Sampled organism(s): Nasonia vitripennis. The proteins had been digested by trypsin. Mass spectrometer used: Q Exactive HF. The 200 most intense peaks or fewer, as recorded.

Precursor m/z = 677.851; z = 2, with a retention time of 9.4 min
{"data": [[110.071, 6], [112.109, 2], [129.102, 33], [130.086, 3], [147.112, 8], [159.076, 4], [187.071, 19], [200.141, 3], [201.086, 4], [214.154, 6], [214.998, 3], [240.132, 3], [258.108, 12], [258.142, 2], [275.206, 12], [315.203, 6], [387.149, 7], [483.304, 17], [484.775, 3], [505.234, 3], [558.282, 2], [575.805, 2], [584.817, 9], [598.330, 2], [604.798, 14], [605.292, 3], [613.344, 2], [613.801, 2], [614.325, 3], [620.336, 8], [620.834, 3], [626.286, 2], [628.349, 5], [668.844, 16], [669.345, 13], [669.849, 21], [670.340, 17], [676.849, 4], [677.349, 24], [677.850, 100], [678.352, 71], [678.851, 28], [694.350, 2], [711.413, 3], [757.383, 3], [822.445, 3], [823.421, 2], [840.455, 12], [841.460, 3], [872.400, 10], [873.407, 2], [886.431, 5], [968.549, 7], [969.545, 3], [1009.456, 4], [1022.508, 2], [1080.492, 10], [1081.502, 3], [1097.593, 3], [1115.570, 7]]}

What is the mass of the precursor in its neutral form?
1353.687 Da. Working: subtract the proton mass 1.00728 from the m/z, then multiply by 2.

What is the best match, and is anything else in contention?
DAAEKEIDHAKK
Match probability: 99%
Alternatives: -

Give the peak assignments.
147.112,y1
275.206,y2
483.304,y4
598.330,y5
711.413,y6
840.455,y7
968.549,y8
484.775,y8 2+
1097.593,y9
584.817,y10 2+
620.336,y11 2+
187.071,b2
258.108,b3
387.149,b4
872.400,b8
1009.456,b9
505.234,b9 2+
1080.492,b10
604.798,b11 2+
129.102,y1-H2O
130.086,y1-NH3
822.445,y7-H2O
823.421,y7-NH3
159.076,a2
668.844,p-H2O 2+
677.850,p 2+
200.141,internal AK
201.086,internal AE
240.132,internal EK-H2O
258.142,internal EK
110.071,Imm-H
620.834,y11 2+ 13C
669.345,p-H2O 2+ 13C
678.352,p 2+ 13C
678.851,p 2+ 13C2
841.460,y7 13C
873.407,b8 13C
969.545,y8 13C
1081.502,b10 13C

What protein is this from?
Ankyrin-2-like (A0A7M7Q4G2), residues 2709 to 2720 (other genes whose proteins hold it: 30).

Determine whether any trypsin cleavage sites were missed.
2: after K5 and K11.

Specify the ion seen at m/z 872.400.
m/z 872.400 corresponds to b8, i.e. the first 8 residues (DAAEKEID), charge 1+.